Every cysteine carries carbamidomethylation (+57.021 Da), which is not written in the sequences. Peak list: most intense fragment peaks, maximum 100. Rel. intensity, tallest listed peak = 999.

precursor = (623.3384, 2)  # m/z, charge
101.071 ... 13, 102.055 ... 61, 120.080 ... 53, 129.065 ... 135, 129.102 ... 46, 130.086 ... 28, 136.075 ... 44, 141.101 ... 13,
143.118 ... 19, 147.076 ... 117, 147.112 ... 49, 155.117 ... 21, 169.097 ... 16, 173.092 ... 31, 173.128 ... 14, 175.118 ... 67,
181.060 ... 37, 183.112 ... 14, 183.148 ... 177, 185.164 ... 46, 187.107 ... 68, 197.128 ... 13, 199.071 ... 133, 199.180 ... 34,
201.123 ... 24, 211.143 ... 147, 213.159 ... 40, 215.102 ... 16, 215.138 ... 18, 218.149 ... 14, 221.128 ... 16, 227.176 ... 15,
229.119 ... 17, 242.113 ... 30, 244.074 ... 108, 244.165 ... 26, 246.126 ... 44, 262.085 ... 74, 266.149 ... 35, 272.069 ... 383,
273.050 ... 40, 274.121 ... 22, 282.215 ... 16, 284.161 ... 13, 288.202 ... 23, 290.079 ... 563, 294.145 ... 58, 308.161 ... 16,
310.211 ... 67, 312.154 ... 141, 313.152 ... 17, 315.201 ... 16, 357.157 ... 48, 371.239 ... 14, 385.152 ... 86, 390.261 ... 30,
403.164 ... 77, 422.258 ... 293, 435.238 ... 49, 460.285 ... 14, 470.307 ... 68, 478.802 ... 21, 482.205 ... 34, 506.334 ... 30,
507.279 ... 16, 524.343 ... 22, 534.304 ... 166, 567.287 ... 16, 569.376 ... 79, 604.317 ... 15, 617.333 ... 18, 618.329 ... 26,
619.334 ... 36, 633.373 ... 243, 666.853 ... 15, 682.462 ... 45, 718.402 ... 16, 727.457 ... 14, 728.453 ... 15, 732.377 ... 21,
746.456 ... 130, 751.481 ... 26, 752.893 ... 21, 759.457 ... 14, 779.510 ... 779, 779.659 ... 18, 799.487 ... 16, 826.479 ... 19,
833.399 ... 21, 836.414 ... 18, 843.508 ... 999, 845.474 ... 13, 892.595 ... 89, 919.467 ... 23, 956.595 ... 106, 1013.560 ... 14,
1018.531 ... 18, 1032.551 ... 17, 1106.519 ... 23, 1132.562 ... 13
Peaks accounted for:
175.118  y1 +R
288.202  y2 +L
435.238  y3 +M[+15.9949]
534.304  y4 +V
633.373  y5 +V
746.456  y6 +L
843.508  y7 +P
422.258  y7²⁺
956.595  y8 +L
478.802  y8²⁺
290.079  b2 +EC
403.164  b3 +L
371.239  y3-CH4SO
470.307  y4-CH4SO
569.376  y5-CH4SO
682.462  y6-CH4SO
779.510  y7-CH4SO
826.479  y7-NH3
390.261  y7-CH4SO²⁺
892.595  y8-CH4SO
272.069  b2-H2O
385.152  b3-H2O
482.205  b4-H2O
102.055  a1
262.085  a2
183.148  internal LP-CO
185.164  internal LV-CO
211.143  internal LP
213.159  internal LV
246.126  internal CL-CO
274.121  internal CL
310.211  internal PLV
Candidate peptides: {"ECLPLVVM[+15.9949]LR": "99%"}
Mods: oxidation on M8
Chemical formula: C54H96N14O15S2
Calculated mass: 1244.6621 Da
Precursor error: +0.1 ppm
Explained intensity: 70%
Bond coverage: 8 of 9
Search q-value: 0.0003
Protein: 40S ribosomal protein S4 (AXG93_2167s1280, A0A176W437)
Location: 40-49
Species: Marchantia polymorpha
Precursor neutral mass: 1244.662 Da
Order not shown by the fragments: E1-C2

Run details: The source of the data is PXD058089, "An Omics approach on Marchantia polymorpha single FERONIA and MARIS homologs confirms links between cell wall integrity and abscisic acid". The analysed material came from Marchantia polymorpha. Sample conditions: run type: fraction series; material: thallus with rhizoids; pooled conditions: Tak-1, Tak-2, Mpfer-1, Mpmri-1; extract: strong cation exchange fractionation; fraction: SCX fraction 5. The protein sample was treated with trypsin for digestion. These are HCD spectra acquired on Q Exactive Plus.